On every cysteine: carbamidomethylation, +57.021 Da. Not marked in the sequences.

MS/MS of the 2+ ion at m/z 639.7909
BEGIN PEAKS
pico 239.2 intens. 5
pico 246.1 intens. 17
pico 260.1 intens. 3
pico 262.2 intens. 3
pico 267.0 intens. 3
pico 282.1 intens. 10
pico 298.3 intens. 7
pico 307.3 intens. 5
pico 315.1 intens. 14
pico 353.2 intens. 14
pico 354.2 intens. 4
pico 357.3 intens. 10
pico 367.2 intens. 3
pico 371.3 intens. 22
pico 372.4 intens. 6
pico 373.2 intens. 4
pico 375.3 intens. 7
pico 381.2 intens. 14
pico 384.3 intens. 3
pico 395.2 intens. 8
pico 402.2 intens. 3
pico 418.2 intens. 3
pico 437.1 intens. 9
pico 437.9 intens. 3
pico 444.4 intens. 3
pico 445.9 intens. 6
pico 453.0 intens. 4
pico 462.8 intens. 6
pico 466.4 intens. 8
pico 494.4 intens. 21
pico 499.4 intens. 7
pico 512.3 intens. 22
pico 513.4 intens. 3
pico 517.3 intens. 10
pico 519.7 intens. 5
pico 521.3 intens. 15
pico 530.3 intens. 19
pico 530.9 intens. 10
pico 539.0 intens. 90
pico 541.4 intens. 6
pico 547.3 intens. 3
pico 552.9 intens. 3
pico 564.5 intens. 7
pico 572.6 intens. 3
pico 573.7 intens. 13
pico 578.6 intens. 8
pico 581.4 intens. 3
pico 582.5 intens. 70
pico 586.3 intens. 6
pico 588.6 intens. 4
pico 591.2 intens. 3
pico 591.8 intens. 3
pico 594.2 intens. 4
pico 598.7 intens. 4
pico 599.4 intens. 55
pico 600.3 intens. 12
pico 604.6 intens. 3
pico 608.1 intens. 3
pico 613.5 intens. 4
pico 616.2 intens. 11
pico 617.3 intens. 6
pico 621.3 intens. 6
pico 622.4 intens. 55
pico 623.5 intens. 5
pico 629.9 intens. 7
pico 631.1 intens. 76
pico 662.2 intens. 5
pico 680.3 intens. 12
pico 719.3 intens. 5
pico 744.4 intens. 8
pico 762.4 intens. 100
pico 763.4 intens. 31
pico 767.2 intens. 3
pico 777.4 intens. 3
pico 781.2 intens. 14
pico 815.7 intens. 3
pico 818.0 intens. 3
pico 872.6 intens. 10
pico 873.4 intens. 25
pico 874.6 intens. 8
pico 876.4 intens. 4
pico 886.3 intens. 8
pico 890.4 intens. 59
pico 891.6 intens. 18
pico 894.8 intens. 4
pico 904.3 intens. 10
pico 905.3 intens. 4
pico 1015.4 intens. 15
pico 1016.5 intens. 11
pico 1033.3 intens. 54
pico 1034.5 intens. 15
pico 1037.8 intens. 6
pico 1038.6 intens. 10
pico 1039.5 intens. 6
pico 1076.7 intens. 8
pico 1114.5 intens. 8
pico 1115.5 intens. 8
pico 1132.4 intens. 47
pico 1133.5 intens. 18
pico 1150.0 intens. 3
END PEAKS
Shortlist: {"DSWQYSHEVK": "confident"}
Formula: C57H79N15O19
Monoisotopic mass: 1277.5677 Da
Precursor mass error: -0.3 ppm
Bonds covered: 9 of 9
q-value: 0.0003
Order not shown by the fragments: none
Fragment annotation:
y2: 246.1
b3-H2O: 371.3
b3-H2O isotope: 372.4
y3: 375.3
y4: 512.3
y4 isotope: 513.4
b4: 517.3
y8++: 539.0
y9++: 582.5
y5: 599.4
y5 isotope: 600.3
p-H2O++: 631.1
b5-H2O: 662.2
b5: 680.3
y6-H2O: 744.4
y6: 762.4
y6 isotope: 763.4
b6: 767.2
y7-NH3: 873.4
y7-NH3 isotope: 874.6
b7-H2O: 886.3
y7: 890.4
b7: 904.3
b7 isotope: 905.3
b8-H2O: 1015.4
b8-H2O isotope: 1016.5
b8: 1033.3
b8 isotope: 1034.5
b9-H2O: 1114.5
b9: 1132.4
b9 isotope: 1133.5

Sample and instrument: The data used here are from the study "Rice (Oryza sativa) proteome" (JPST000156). Organism of origin: Oryza sativa. Conditions of this sample: material: undifferentiated cultured cells; extract: tryptic digest. Proteins were proteolysed with trypsin. Analysis was carried out on LTQ Orbitrap. MS2 resolution: low (0.5 m/z tolerance).